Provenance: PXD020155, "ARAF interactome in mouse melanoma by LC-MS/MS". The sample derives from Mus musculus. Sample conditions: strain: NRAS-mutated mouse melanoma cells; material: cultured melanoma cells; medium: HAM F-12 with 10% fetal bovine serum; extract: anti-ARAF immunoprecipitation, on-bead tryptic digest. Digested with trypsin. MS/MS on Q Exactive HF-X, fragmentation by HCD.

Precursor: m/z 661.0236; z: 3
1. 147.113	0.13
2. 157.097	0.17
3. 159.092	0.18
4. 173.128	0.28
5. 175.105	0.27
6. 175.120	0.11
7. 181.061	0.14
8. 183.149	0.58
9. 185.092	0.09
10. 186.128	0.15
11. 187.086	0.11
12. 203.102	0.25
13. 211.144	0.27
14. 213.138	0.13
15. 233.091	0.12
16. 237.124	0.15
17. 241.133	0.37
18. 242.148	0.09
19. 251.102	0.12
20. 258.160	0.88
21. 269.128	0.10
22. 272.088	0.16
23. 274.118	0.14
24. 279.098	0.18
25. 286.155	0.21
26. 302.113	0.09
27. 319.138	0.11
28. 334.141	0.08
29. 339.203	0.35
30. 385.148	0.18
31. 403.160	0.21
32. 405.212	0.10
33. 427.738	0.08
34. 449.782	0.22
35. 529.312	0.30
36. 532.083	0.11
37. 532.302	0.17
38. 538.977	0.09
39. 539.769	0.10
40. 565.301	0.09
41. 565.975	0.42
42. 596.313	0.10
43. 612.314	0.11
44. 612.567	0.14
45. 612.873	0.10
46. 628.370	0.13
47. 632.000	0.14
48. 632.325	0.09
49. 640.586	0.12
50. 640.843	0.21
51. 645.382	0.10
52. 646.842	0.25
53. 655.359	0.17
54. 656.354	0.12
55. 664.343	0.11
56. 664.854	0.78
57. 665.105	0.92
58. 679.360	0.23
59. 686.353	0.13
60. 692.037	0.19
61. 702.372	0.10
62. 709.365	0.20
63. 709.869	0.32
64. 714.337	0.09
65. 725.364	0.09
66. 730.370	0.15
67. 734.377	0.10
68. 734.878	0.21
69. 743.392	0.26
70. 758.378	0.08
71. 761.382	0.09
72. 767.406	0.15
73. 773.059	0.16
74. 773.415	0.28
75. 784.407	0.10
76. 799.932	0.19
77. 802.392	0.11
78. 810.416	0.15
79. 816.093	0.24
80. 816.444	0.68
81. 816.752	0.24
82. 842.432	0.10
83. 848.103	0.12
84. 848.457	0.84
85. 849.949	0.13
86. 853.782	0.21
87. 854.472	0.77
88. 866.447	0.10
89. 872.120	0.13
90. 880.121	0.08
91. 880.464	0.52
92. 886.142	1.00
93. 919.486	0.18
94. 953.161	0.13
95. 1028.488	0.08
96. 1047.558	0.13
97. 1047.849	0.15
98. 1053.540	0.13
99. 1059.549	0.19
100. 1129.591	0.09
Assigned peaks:
| m/z | ion |
|---|---|
| 147.113 | y1 +K |
| 529.312 | y4 +PRE |
| 628.370 | y5 +V |
| 854.472 | y7 +PE |
| 427.738 | y7 2+ |
| 1129.591 | y9 +M(+15.99)K |
| 565.301 | y9 2+ |
| 679.360 | y11 2+ +ID |
| 743.392 | y12 2+ +Q |
| 799.932 | y13 2+ +L |
| 848.457 | y14 2+ +P |
| 565.975 | y14 3+ |
| 286.155 | b2 +WV |
| 734.377 | y12-H2O 2+ |
| 734.878 | y12-NH3 2+ |
| 258.160 | a2 |
| 339.203 | internal PLQ |
| 159.092 | imm W |
Suggested sequence: WVPLQIDM(+15.99)KPEVPREK (99%)
Mods: oxidation on M8
Theoretical neutral mass: 1980.0503 Da
Matched intensity: 26%
Cleavages seen: 9 of 15
Protein match: La-related protein 1 (Larp1, Q6ZQ58)
Organism: Mus musculus
Order taken from the database: W1-V2, I6-D7, M8-K9, P10-E11, P13-E15